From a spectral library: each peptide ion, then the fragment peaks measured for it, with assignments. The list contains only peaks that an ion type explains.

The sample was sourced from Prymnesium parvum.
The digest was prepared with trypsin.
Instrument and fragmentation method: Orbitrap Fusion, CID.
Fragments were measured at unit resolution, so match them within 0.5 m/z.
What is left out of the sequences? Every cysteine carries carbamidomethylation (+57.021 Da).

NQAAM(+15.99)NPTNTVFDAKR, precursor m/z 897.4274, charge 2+
1148.6,999 [y10];
735.5,535 [y6];
740.8,443 [y13^2+];
836.8,442 [y7];
489.2,376 [y4];
1149.4,363 [y10 isotope];
374.2,336 [y3];
636.3,336 [y5];
776.8,294 [y14^2+];
1245.7,252 [y11-NH3];
1409.9,215 [y12];
1480.9,213 [y13];
1131.7,201 [y10-NH3];
1033.5,191 [y9-H2O];
1051.6,190 [y9];
314.4,188 [b3];
515.2,168 [b5-NH3]
Posterior probability: 99%